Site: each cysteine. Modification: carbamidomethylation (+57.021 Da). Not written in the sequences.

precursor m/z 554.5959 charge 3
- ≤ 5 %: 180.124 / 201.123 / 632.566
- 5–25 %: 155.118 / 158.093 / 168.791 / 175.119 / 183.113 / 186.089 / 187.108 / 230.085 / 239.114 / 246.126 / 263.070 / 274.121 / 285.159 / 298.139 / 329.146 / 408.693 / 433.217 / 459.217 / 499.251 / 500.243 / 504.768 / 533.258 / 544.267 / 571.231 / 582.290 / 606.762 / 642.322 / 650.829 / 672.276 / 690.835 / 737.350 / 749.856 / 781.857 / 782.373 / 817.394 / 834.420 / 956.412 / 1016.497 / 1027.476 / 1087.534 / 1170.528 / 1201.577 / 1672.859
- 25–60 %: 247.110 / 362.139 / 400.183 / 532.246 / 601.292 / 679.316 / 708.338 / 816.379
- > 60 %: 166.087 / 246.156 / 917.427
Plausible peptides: {"VM(+15.99)DVNAVTHFGNDAR": 0.99}
Formula: C69H108N22O24S
Error: +1.9 ppm
Cleavages seen: 12 of 14
Protein: Apolipoprotein B-100 (BV898_00099, A0A1W0XEP6)
Position in protein: 1746-1760
Order taken from the database: G11-D13
Ion assignments:
175.119	y1
246.156	y2
532.246	y5
679.316	y6
816.379	y7
408.693	y7^2+
917.427	y8
459.217	y8^2+
1016.497	y9
1087.534	y10
544.267	y10^2+
1201.577	y11
601.292	y11^2+
650.829	y12^2+
708.338	y13^2+
781.857	y14^2+
247.110	b2
362.139	b3
158.093	y1-NH3
400.183	y7-NH3^2+
500.243	y9-NH3^2+
749.856	y14-CH4SO^2+
183.113	b2-CH4SO
298.139	b3-CH4SO
582.290	b6-CH4SO
1170.528	b11-NH3
186.089	int NA
201.123	int VT
239.114	int TH
263.070	int M(+15.99)D
285.159	int VNA
329.146	int DVN

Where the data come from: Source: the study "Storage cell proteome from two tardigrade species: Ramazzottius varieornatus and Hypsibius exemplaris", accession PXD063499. Species in the dataset: Ramazzottius varieornatus and Hypsibius exemplaris. Sample details: material: storage cells; treatment: starved 48 h. Enzymatic digestion was performed using trypsin. Measured on Orbitrap Exploris 480 (HCD).